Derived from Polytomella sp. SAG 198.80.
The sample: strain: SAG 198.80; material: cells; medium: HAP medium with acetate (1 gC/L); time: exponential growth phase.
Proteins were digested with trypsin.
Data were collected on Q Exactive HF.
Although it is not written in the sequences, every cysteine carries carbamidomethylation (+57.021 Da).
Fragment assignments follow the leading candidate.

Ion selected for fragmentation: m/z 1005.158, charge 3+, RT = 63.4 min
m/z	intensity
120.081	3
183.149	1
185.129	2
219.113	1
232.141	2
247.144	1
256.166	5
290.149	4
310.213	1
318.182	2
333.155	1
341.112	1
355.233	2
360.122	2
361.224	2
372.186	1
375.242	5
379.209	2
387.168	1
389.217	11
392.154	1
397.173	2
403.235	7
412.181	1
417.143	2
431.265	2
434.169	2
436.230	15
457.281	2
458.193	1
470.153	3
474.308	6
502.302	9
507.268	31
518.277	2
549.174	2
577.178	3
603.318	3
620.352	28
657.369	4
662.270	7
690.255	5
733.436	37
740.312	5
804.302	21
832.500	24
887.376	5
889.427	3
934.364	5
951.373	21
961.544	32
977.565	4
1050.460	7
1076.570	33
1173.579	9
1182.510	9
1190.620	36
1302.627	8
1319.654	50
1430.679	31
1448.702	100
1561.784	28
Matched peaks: 232.141 is y2, 379.209 is y3, 436.230 is y4, 507.268 is y5, 620.352 is y6, 733.436 is y7, 832.500 is y8, 961.544 is y9, 1076.570 is y10, 1190.620 is y11, 1319.654 is y12, 1448.702 is y13, 1561.784 is y14, 185.129 is b2, 256.166 is b3, 403.235 is b4, 502.302 is b5, 1302.627 is y12-NH3, 1430.679 is y13-H2O, 375.242 is a4, 474.308 is a5, 219.113 is internal-AF, 247.144 is internal-FV, 290.149 is internal-AAF, 318.182 is internal-AFV, 333.155 is internal-AGFG, 355.233 is internal-LIAG, 360.122 is internal-PM(+15.99)D, 389.217 is internal-AAFV, 417.143 is internal-PM(+15.99)DG, 577.178 is internal-PM(+15.99)DGC, 690.255 is internal-PM(+15.99)DGCL, 120.081 is Imm-F
Peptide call: IAAFVPM(+15.99)DGCLNFIEENDEVLIAGFGR, probability 99%
Mods: oxidation on M7
Elemental formula: C134H205N33O42S2
Theoretical neutral mass: 3012.4361 Da
Matched intensity: 80%
Bond coverage: 17 of 26
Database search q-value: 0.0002
From protein: 40S ribosomal protein S23 (PPAR00522_LOCUS13621, A0A7S0V388)